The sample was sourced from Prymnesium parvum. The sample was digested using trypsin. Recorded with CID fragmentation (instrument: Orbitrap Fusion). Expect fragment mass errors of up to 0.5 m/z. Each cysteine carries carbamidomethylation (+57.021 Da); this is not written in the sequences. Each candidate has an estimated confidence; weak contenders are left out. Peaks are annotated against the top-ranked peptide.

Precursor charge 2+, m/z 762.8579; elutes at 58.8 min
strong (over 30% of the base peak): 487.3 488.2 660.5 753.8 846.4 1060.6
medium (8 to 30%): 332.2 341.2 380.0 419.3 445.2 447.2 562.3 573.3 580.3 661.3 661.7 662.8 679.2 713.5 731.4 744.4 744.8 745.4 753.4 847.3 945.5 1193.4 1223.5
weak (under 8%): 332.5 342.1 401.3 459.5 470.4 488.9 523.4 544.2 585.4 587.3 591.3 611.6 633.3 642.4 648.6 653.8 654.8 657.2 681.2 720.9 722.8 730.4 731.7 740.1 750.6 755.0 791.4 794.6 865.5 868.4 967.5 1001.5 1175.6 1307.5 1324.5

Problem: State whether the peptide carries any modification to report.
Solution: No, none.

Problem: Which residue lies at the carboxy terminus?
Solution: The residue is lysine (K).

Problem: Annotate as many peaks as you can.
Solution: y8+ = 846.4; precursor-H2O++ = 753.8; y10+ = 1060.6; y6+ = 660.5; y9+ = 945.5; y7+ = 731.4; b5-H2O+ = 562.3; y5+ = 573.3; y4+ = 445.2; y3+ = 332.2; y12++ = 662.8; y11+ = 1223.5; b4-H2O+ = 447.2; b5+ = 580.3; b11+ = 1193.4; b6+ = 679.2; b12+ = 1307.5; b11-H2O+ = 1175.6; b8+ = 865.5; y6-H2O+ = 642.4

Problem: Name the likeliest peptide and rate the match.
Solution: EATYDVDASQLNAK - 0.99

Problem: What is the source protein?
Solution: FACT complex subunit (AB1Y20_007226, A0AB34IUC8), residues 271 to 284.

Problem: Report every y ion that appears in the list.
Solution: y3, y4, y5, y6, y7, y8, y9, y10, y11 and y12.